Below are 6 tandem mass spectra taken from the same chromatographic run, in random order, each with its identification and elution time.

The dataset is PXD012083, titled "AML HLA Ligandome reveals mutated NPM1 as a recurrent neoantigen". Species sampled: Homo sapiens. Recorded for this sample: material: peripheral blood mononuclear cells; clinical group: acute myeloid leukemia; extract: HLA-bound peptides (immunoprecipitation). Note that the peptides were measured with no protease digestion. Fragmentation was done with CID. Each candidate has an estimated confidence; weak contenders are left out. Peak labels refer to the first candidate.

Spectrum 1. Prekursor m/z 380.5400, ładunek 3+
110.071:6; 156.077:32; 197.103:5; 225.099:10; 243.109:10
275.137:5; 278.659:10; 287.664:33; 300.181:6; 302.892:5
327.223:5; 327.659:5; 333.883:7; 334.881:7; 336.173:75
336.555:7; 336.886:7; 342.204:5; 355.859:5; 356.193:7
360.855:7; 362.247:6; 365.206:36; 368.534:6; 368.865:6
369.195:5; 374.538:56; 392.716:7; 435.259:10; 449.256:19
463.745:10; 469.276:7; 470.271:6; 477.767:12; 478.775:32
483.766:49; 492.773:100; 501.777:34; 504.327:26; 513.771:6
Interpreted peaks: 156.08: y(1) +H | 243.11: y(2) +S | 356.19: y(3) +L | 469.28: y(4) +I | 463.75: y(7) 2+ +WRD | 278.66: b(4) 2+ | 336.17: b(5) 2+ +D | 392.72: b(6) 2+ +I | 449.26: b(7) 2+ +L | 492.77: b(8) 2+ +S | 225.10: y(2)-H2O | 197.10: b(2)-NH3 | 327.66: b(5)-NH3 2+ | 483.77: b(8)-H2O 2+ | 374.54: parent-H2O 3+ | 342.20: internal-DIL | 110.07: Imm-H
Ranked matches:
  GRWRDILSH - confident
tR = 65.1 min

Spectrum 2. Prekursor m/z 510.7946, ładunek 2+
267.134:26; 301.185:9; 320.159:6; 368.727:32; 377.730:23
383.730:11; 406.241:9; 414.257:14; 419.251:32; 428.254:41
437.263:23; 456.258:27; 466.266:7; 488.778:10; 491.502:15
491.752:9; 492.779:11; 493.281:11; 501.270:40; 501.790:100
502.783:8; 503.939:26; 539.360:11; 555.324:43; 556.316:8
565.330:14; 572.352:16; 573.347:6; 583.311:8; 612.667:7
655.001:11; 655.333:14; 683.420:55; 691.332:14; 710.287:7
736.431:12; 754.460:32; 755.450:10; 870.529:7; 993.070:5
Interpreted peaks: 267.13: y(2) +TF | 466.27: y(4) +KA | 565.33: y(5) +V | 456.26: b(4) | 555.32: b(5) +V | 683.42: b(6) +K | 754.46: b(7) +A | 377.73: b(7) 2+ | 428.25: b(8) 2+ +T | 320.16: y(3)-H2O | 368.73: b(7)-H2O 2+ | 419.25: b(8)-H2O 2+ | 501.79: parent-H2O 2+ | 301.19: internal-KAT
Ranked matches:
  ARVEVKATF - confident
tR = 57.4 min

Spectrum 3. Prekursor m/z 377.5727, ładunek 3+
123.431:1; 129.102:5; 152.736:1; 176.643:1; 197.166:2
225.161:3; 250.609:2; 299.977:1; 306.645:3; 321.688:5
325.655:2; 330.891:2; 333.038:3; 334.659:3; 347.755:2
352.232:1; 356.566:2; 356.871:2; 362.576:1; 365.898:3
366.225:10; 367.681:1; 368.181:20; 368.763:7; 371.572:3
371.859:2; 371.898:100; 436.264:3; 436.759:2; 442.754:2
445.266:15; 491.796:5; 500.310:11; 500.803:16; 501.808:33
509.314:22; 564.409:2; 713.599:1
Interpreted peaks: 352.23: y(6) 2+ | 445.27: y(7) 2+ +W | 501.81: y(8) 2+ +L | 436.26: b(7) 2+ | 500.31: b(8) 2+ +K | 436.76: y(7)-NH3 2+ | 225.16: b(2)-NH3 | 491.80: b(8)-NH3 2+ | 371.57: parent-H2O 3+ | 371.90: parent-NH3 3+
Ranked matches:
  KLWSRSLKL - confident
tR = 82.6 min

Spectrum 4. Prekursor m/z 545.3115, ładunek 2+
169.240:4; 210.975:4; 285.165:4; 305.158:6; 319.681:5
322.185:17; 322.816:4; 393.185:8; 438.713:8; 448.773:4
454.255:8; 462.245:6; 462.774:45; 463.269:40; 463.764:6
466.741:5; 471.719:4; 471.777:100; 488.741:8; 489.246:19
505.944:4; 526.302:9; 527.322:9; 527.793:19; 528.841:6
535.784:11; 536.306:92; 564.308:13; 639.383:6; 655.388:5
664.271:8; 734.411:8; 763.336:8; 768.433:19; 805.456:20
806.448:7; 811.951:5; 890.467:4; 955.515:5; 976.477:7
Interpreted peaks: 322.19: y(2) +RF | 564.31: y(4) +IE | 734.41: y(6) +AV | 805.46: y(7) +A | 285.17: b(2) +QR | 526.30: b(5) +AAV | 639.38: b(6) +I | 768.43: b(7) +E | 462.77: b(8) 2+ +R | 305.16: y(2)-NH3 | 454.26: b(8)-NH3 2+ | 536.31: parent-H2O 2+
Ranked matches:
  QRAAVIERF - confident
tR = 59.6 min

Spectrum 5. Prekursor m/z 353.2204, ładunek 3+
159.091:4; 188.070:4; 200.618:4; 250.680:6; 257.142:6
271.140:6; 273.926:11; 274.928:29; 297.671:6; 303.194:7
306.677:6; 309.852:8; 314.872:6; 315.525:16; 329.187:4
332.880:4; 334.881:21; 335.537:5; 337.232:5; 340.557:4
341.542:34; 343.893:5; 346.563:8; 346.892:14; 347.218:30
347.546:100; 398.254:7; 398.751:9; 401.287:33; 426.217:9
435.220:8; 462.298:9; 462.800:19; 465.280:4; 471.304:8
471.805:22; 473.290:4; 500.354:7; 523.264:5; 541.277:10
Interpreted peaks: 401.29: y(3) +LRL | 500.35: y(4) +V | 250.68: y(4) 2+ | 465.28: y(8) 2+ | 200.62: b(3) 2+ +KRD | 329.19: b(6) 2+ +GTV | 541.28: b(5)-NH3 | 271.14: b(5)-NH3 2+ | 347.22: parent-H2O 3+ | 347.55: parent-NH3 3+
Ranked matches:
  KRDGTVLRL - fairly confident
tR = 52.0 min

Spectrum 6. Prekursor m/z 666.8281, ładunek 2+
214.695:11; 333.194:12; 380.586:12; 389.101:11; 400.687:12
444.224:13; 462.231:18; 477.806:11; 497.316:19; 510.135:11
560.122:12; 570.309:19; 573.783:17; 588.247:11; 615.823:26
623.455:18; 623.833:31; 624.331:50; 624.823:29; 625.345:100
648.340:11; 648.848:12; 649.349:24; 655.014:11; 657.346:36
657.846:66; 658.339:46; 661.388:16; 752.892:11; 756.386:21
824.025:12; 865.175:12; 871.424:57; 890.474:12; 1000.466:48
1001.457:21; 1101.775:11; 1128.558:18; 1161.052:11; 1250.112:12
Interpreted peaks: 333.19: y(2) +KW | 462.23: y(3) +E | 570.31: b(4) | 756.39: b(5) +W | 871.42: b(6) +D | 1000.47: b(7) +E | 1128.56: b(8) +K | 444.22: y(3)-H2O
Ranked matches:
  RVWQWDEKW - confident
tR = 114.4 min